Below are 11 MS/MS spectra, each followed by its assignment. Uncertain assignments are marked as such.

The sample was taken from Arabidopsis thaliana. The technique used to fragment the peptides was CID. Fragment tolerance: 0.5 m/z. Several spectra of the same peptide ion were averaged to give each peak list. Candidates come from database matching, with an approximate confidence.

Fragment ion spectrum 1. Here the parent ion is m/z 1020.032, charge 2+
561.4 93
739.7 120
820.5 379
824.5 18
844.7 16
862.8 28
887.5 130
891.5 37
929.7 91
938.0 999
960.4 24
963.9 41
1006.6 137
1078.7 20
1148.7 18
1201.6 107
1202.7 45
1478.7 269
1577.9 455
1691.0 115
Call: [+304.2054]-C[+57.0215]ALQNAASVAGMVLTTQ
Probability: 90%
Calculated monoisotopic mass: 2038.0494 Da
Ions assigned:
| m/z | ion |
|---|---|
| 561.4 | y5 |
| 820.5 | y8 |
| 891.5 | b5 |
| 1006.6 | y10 |
| 1148.7 | y12 |
| 1201.6 | b9-H2O |
| 1478.7 | b12 |
| 1577.9 | b13 |
| 1691.0 | b14 |

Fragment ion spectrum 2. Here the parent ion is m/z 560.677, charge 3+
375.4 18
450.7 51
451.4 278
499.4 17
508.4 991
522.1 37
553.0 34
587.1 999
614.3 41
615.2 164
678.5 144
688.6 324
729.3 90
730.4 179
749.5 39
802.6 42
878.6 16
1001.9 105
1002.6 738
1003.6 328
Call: [+304.2054]-ALELAEAIGGK[+304.2054]
Probability: 99%
Calculated monoisotopic mass: 1679.0079 Da
Ions assigned:
| m/z | ion |
|---|---|
| 451.4 | y1 |
| 508.4 | y2 |
| 587.1 | b9++ |
| 615.2 | b10++ |
| 678.5 | y4 |
| 749.5 | y5 |
| 802.6 | b5 |
| 878.6 | y6 |
| 1002.6 | b7 |
| 1003.6 | b7 M+1 |

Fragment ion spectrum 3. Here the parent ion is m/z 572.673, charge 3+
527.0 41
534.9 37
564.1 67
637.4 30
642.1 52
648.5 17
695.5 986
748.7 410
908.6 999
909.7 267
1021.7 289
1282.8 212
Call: [+304.2054]-ILVDYLQ[+0.9840]DK[+304.2054]
Probability: 90%
Calculated monoisotopic mass: 1714.9967 Da
Ions assigned:
| m/z | ion |
|---|---|
| 534.9 | y6-H2O++ |
| 695.5 | y3 |
| 908.6 | b5 |
| 909.7 | b5 M+1 |
| 1021.7 | b6 |

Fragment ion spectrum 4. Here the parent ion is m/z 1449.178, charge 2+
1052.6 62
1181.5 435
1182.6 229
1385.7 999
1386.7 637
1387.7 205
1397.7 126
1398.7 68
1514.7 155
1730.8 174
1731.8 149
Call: [+304.2054]-YVGGIEEDMVDGFPYEVPEEYR
Probability: 60%
Ions assigned:
| m/z | ion |
|---|---|
| 1052.6 | b7 |
| 1181.5 | y9 |
| 1182.6 | y9 M+1 |
| 1385.7 | y11 |
| 1386.7 | y11 M+1 |
| 1397.7 | b10 |
| 1398.7 | b10 M+1 |
| 1730.8 | y14 |
| 1731.8 | y14 M+1 |

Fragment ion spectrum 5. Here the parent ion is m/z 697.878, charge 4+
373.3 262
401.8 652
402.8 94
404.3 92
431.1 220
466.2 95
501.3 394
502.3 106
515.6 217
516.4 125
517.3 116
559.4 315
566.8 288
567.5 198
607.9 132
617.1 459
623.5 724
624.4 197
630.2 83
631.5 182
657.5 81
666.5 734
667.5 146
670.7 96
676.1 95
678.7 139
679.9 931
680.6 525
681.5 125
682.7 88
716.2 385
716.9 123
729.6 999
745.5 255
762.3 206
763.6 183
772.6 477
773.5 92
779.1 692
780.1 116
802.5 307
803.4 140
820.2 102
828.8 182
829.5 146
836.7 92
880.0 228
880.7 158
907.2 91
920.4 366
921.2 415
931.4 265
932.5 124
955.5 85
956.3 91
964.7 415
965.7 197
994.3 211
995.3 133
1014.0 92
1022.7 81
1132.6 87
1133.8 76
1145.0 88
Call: [+304.2054]-VLNMVDGVLLVVDSVEGPM[+15.9949]PQTR
Probability: 99%
Calculated monoisotopic mass: 2787.4817 Da
Ions assigned:
| m/z | ion |
|---|---|
| 401.8 | y7++ |
| 404.3 | b1 or y3 |
| 466.2 | y8++ |
| 501.3 | y4 |
| 502.3 | y4 M+1 |
| 559.4 | y10++ |
| 617.1 | y11++ |
| 630.2 | y5-H2O |
| 631.5 | b3 |
| 666.5 | y12++ |
| 716.2 | y13++ |
| 729.6 | b11++ |
| 745.5 | y6 or b4-NH3 |
| 762.3 | b4 |
| 772.6 | y14++ |
| 779.1 | b12++ |
| 802.5 | y7 |
| 803.4 | y7 M+1 |
| 828.8 | y15++ |
| 836.7 | b13++ |
| 880.0 | b14++ |
| 907.2 | y17++ |
| 931.4 | y8 |
| 932.5 | y8 M+1 |
| 964.7 | y18++ |
| 994.3 | b16++ |
| 1022.7 | b17++ |
| 1132.6 | b8 |
| 1133.8 | b8 M+1 |

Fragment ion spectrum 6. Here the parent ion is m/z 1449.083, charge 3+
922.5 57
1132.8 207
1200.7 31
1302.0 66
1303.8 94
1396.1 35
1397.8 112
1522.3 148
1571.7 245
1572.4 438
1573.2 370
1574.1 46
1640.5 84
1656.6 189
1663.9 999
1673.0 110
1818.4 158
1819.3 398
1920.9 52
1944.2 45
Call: [+304.2054]-FVEGDTITGGDLYATVFENTLMNHLVALPPDAMGK[+304.2054]
Probability: 90%
Calculated monoisotopic mass: 4344.2272 Da
Ions assigned:
| m/z | ion |
|---|---|
| 922.5 | y6 |
| 1132.8 | y8 |
| 1302.0 | y21++ |
| 1522.3 | b25++ |
| 1571.7 | b26++ |
| 1640.5 | y28++ |
| 1663.9 | b28++ |
| 1673.0 | b13 |
| 1818.4 | b31++ |
| 1944.2 | b16 |

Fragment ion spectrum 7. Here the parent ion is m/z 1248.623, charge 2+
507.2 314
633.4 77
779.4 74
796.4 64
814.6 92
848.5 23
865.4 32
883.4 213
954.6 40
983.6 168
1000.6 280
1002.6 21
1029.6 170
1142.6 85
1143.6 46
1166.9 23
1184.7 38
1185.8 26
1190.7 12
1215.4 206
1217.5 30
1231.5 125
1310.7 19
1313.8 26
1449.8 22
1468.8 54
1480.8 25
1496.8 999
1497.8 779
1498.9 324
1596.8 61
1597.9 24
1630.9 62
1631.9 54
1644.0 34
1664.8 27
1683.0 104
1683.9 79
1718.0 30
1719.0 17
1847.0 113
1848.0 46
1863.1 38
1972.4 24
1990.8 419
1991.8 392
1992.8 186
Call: [+304.2054]-SDGSYSVPSGLIYSFPVTC[+57.0215]R
Probability: 90%
Calculated monoisotopic mass: 2495.2309 Da
Ions assigned:
| m/z | ion |
|---|---|
| 507.2 | b2 |
| 633.4 | b4-H2O |
| 779.4 | y6 |
| 796.4 | b5-H2O |
| 814.6 | b5 |
| 848.5 | y7-H2O |
| 883.4 | b6-H2O |
| 983.6 | b7-NH3 |
| 1000.6 | b7 |
| 1029.6 | y8 |
| 1142.6 | y9 |
| 1143.6 | y9 M+1 |
| 1184.7 | b9 |
| 1185.8 | b9 M+1 |
| 1449.8 | b12-H2O |
| 1496.8 | y13 |
| 1497.8 | y13 M+1 |
| 1630.9 | b13 |
| 1631.9 | b13 M+1 |
| 1664.8 | y15-H2O |
| 1683.0 | y15 |
| 1683.9 | y15 M+1 |
| 1718.0 | b14 |
| 1719.0 | b14 M+1 |
| 1847.0 | b15-H2O |
| 1848.0 | b15-H2O M+1 |

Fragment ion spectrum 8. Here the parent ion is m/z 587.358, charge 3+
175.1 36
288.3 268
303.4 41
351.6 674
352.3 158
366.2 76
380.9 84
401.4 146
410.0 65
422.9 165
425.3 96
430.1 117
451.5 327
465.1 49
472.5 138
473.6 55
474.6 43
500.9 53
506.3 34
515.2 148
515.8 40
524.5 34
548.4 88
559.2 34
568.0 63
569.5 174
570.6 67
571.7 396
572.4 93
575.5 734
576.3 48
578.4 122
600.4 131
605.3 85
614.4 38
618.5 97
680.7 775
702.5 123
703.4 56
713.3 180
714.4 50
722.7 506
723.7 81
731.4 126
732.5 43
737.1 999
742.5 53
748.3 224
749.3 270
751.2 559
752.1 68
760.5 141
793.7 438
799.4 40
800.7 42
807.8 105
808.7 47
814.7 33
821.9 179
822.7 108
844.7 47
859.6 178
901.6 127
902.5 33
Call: [+304.2054]-AAELAVSTLQALLR
Probability: 90%
Calculated monoisotopic mass: 1759.0510 Da
Ions assigned:
| m/z | ion |
|---|---|
| 175.1 | y1 |
| 288.3 | y2 |
| 401.4 | y3 |
| 451.5 | y8++ |
| 472.5 | y4 |
| 473.6 | y4 M+1 |
| 500.9 | y9++ |
| 524.5 | b8++ |
| 548.4 | a3 |
| 600.4 | y5 |
| 680.7 | b11++ |
| 737.1 | b12++ |
| 742.5 | b5-H2O |
| 760.5 | b5 |
| 793.7 | b13++ |
| 814.7 | y7 |
| 859.6 | b6 |
| 901.6 | y8 |
| 902.5 | y8 M+1 |

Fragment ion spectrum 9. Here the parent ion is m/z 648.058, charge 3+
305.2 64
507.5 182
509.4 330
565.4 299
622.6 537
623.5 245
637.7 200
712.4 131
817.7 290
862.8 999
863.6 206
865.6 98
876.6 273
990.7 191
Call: [+304.2054]-FLVSNAAAGSVIGK[+304.2054]
Probability: 60%
Ions assigned:
| m/z | ion |
|---|---|
| 565.4 | b2 |
| 865.6 | b5 |

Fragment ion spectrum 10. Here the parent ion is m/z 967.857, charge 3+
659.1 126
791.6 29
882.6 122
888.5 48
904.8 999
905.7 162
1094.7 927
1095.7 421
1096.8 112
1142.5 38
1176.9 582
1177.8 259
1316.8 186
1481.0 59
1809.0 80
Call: [+304.2054]-NTVAPTTQVVYSQNPDANFVK[+304.2054]
Probability: 60%
Ions assigned:
| m/z | ion |
|---|---|
| 882.6 | y5 |
| 888.5 | b6 |
| 904.8 | b14++ |
| 1094.7 | y7 |
| 1095.7 | y7 M+1 |
| 1142.5 | y18++ |
| 1176.9 | b19++ |

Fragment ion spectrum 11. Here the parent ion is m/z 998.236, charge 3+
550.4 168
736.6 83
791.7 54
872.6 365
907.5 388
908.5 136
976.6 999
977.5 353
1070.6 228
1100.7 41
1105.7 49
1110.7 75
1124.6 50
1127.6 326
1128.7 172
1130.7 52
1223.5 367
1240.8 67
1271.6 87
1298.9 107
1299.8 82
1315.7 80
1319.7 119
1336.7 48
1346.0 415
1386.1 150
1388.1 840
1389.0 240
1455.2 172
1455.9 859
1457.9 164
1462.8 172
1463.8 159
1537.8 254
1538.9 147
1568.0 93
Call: [+304.2054]-WAMLAVPGILVPEALGYGNWVK[+304.2054]
Probability: 90%
Calculated monoisotopic mass: 2991.6870 Da
Ions assigned:
| m/z | ion |
|---|---|
| 550.4 | y2 |
| 736.6 | y3 |
| 907.5 | y5 |
| 908.5 | y5 M+1 |
| 976.6 | b6 |
| 977.5 | b6 M+1 |
| 1070.6 | y6 |
| 1110.7 | y7-NH3 |
| 1127.6 | y7 |
| 1128.7 | y7 M+1 |
| 1130.7 | b8 |
| 1240.8 | y8 |
| 1271.6 | b21++ |
| 1455.9 | b11 |
| 1537.8 | y11 |
| 1538.9 | y11 M+1 |